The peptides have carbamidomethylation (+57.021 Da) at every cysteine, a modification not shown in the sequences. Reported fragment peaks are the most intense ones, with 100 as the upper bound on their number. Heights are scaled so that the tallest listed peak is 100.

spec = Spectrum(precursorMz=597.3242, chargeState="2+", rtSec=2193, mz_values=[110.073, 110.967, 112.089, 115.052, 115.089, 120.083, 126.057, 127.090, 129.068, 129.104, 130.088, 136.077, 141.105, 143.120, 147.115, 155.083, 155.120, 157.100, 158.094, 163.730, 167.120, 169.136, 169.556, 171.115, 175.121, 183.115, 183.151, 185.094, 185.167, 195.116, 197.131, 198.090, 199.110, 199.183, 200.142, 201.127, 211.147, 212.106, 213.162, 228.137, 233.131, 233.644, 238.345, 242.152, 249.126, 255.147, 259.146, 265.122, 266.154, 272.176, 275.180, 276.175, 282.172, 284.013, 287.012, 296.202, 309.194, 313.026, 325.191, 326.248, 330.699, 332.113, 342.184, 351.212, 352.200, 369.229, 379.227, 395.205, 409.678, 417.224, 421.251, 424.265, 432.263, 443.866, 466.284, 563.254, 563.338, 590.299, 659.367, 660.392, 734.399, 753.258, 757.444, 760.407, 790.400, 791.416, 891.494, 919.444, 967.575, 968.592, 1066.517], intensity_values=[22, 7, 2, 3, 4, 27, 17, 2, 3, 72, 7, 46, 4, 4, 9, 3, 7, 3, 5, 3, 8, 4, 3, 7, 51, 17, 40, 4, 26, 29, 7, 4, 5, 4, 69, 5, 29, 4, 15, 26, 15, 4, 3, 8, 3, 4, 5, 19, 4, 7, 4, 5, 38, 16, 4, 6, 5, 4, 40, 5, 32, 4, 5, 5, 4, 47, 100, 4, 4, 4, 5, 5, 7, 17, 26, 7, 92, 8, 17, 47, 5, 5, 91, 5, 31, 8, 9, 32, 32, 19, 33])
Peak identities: 112.089 (imm. R-NH3), 158.094 (y1-NH3), 175.121 (y1), 183.115 (a2), 255.147 (y2-NH3), 272.176 (y2), 282.172 (y5²⁺), 330.699 (y6²⁺), 352.200 (y3-NH3), 369.229 (y3), 379.227 (y7²⁺), 466.284 (y4), 563.338 (y5), 660.392 (y6), 757.444 (y7)
Top candidate: [Acetyl]-APEPPPPPPPR
Estimated probability: 99%
Modified residues: acetylation on the N-terminus; Chemical formula: C56H84N14O15; Monoisotopic mass: 1192.6241 Da; Precursor error: +8.2 ppm; Observed mass: 1192.634 Da; Order not fixed by the main ion series: A1-P4

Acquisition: Organism of origin: Homo sapiens. Fragmentation | HCD.